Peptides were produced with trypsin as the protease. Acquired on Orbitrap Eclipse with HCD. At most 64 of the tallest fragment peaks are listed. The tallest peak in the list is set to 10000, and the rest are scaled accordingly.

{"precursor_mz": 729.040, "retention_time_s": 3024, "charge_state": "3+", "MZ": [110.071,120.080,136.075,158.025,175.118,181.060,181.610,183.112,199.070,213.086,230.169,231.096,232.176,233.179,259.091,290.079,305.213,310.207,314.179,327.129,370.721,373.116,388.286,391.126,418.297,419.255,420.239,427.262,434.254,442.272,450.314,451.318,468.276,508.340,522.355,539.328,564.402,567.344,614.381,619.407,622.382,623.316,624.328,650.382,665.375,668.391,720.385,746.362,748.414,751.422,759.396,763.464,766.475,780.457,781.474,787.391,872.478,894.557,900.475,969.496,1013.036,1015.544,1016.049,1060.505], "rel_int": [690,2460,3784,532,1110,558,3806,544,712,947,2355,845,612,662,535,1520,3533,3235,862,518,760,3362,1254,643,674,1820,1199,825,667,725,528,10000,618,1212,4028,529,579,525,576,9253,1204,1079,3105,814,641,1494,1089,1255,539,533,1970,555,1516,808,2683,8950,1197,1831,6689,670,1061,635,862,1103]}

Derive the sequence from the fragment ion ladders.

In neutral form, the 3+ precursor at m/z 729.040 has a mass of 2184.098 Da.

Starting from water plus a proton (19.018), the y series reads from the C-terminus:
y1 451.318: +432.300 = K(+304.21)
y2 522.355: +71.037 = A
y3 619.407: +97.052 = P
y4 766.475: +147.068 = F
Difference between MH+ and the last y ion: 1418.63 = an unassigned stretch

From the N-terminus, the b series, with one proton (1.007) as its origin:
b1 420.239: +419.232 = D with the terminal +304.21
b3 624.328: +204.089 = a gap, perhaps F + G
b4 787.391: +163.063 = Y
b5 900.475: +113.084 = L/I
b6 1060.505: +160.030 = C(+57.02)

Given the precursor mass, the b ion at 1060.505 and the y ion at 766.475 break bonds that are 359.13 apart: an unassigned stretch

Result: [TMTpro]-D(204.089 Da)YLC[Carbamidomethyl](359.13 Da)FPAK[TMTpro], incomplete where a mass is shown. L is written for L/I.

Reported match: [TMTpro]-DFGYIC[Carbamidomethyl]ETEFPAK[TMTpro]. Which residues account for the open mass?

- FG: calculated 204.090, observed 204.089
- ETE: calculated 359.133, observed 359.13
Total: 2184.106 Da calculated, 2184.098 Da from the precursor.

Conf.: 99%
Fragment matches:
ion	m/z
imm F	120.08
imm Y	136.08
int ET-H2O	213.09
int ET	231.10
int C[Carbamidomethyl]E	290.08
intact tag	305.21
y3^2	310.21
int C[Carbamidomethyl]ET-H2O	373.12
int C[Carbamidomethyl]ET	391.13
b1	420.24
y1	451.32
y2	522.36
y3	619.41
b3	624.33
a4	759.40
y4	766.48
b4	787.39
a5	872.48
b5	900.48
b6	1060.51